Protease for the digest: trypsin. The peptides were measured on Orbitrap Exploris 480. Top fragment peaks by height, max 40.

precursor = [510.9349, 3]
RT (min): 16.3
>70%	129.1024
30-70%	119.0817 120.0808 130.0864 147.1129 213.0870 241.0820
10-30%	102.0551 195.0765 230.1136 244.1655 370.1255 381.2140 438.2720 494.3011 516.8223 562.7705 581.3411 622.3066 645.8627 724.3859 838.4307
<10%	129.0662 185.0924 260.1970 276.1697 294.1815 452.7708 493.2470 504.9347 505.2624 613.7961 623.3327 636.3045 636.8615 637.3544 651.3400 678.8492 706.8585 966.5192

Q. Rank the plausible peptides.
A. TQSTFKNTEISFK
Conf.: very likely, 90%
Runners-up: none found

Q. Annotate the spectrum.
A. 102.0551 immonium E, 120.0808 immonium F, 129.1024 y1-H2O, 130.0864 y1-NH3, 147.1129 y1, 213.0870 b2-NH3, 230.1136 b2, 276.1697 y2-H2O, 294.1815 y2, 381.2140 y3, 494.3011 y4, 651.3400 y11 2+, 706.8585 y12-NH3 2+, 724.3859 y6, 838.4307 y7, 966.5192 y8

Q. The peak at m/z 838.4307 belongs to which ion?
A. At m/z 838.4307: y7, corresponding to the last 7 residues (NTEISFK), charge 1+.

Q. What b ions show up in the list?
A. b2.